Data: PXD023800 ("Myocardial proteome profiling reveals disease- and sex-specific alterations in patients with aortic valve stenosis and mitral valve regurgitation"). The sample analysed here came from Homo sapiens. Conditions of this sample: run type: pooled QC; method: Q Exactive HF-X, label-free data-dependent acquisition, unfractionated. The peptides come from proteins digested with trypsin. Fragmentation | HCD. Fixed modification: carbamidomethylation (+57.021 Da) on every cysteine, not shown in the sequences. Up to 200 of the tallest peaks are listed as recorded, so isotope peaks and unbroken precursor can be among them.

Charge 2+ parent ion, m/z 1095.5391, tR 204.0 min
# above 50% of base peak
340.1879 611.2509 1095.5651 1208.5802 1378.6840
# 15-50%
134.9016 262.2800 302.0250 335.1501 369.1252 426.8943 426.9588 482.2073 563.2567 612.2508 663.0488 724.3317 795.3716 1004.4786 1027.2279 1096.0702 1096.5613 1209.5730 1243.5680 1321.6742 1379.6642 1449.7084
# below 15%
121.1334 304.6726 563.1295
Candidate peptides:
1) CQPLELAGLGFAELQDLCR - 0.85
PTMs: only the fixed ones
Molecular formula: C94H152N26O30S2
Mass error: +1.2 ppm
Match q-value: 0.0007
Protein: Troponin I, cardiac muscle (TNNI3, P19429)
Protein positions: 80-98
Organism: Homo sapiens
Neutral mass: 2189.064 Da
What each peak is: [(335.1501, "y(2)"), (340.1879, "internal PLE"), (369.1252, "b(3)-17"), (482.2073, "b(4)-17"), (563.2567, "y(4)"), (611.2509, "b(5)-17"), (612.2508, "b(5)-17 M+1"), (724.3317, "b(6)-17"), (795.3716, "b(7)-17"), (1004.4786, "y(8)"), (1208.5802, "y(10)"), (1209.5730, "y(10) M+1"), (1321.6742, "y(11)"), (1378.6840, "y(12)"), (1449.7084, "y(13)")]